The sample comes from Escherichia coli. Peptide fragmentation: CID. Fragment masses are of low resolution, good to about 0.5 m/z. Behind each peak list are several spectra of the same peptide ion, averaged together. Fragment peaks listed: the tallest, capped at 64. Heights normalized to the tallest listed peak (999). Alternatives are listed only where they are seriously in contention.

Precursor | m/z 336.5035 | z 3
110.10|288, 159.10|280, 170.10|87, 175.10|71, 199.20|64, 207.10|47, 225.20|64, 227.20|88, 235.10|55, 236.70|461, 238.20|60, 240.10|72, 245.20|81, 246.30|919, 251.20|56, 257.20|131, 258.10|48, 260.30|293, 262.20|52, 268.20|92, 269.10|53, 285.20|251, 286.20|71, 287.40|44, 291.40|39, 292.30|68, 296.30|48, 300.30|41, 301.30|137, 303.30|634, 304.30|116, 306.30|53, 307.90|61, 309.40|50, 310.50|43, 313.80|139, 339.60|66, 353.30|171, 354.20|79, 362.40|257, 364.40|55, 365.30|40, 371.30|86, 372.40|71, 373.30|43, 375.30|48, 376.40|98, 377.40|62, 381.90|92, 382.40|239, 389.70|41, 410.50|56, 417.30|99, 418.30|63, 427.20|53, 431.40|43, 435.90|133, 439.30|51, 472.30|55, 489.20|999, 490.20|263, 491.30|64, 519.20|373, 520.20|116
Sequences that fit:
1. HFPHWGAR (prob. 99%)
Formula: C48H62N16O9
Calculated monoisotopic mass: 1006.4886 Da
Source protein: Sulfate adenylyltransferase subunit 1 (cysN, P23845)
Protein positions: 462-469
Taxon: Escherichia coli
Residues whose order the peaks leave open: none
Ion assignments: 110.10 -> Imm-H; 159.10 -> Imm-W; 175.10 -> y1; 245.20 -> y4++; 246.30 -> y2; 257.20 -> a2; 260.30 -> b4++; 285.20 -> b2; 303.30 -> y3; 313.80 -> y5++; 353.30 -> b5++; 362.40 -> y6++; 381.90 -> b6++; 417.30 -> b7++; 435.90 -> y7++; 489.20 -> y4; 490.20 -> y4 isotope; 519.20 -> b4; 520.20 -> b4 isotope